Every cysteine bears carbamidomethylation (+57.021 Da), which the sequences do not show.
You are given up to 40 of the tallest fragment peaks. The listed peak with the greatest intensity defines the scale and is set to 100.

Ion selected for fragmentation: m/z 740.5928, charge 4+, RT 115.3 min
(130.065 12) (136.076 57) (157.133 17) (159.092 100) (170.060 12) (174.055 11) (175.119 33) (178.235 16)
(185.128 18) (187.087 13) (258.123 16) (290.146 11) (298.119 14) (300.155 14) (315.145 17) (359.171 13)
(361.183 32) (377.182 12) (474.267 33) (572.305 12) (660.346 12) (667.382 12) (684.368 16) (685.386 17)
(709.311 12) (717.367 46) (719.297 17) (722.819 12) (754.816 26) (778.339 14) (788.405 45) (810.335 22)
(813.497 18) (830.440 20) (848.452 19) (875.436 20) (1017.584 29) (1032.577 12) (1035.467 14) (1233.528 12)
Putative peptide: no confident match
Neutral mass: 2958.342 Da

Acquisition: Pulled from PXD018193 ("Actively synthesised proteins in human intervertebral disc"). Biological source: Homo sapiens. Conditions of this sample: material: annulus fibrosus; treatment: ex vivo explant culture with heavy arginine and lysine in hypoxia (1% oxygen); time: 7 days; medium: arginine- and lysine-free alpha-MEM with 10% dialysed FBS, Arg6 and Lys4. Protease: trypsin. Acquisition details: instrument Orbitrap Fusion Lumos, fragmentation HCD.